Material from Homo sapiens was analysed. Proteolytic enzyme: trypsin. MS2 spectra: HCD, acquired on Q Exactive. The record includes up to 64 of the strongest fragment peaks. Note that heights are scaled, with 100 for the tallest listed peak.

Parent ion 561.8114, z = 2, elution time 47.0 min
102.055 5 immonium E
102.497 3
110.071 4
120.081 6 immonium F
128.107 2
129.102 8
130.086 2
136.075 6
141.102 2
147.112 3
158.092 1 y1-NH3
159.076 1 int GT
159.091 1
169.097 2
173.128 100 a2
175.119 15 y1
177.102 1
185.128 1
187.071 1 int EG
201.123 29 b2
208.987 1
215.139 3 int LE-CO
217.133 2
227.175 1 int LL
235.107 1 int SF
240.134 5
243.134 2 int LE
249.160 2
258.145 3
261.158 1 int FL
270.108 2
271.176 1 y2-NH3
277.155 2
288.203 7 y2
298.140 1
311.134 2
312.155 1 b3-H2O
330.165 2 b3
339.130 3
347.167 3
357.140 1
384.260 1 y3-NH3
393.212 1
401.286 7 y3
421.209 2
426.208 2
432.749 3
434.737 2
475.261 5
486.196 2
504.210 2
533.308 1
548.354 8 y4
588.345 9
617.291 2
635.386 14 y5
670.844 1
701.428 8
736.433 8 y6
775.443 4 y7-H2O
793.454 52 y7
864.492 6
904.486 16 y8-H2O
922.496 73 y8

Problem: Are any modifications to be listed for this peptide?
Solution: No modification to report.

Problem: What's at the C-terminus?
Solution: It is arginine (R).

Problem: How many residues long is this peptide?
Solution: Residues: 10.

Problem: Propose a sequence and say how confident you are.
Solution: {"SLEGTSFLLR": 0.99}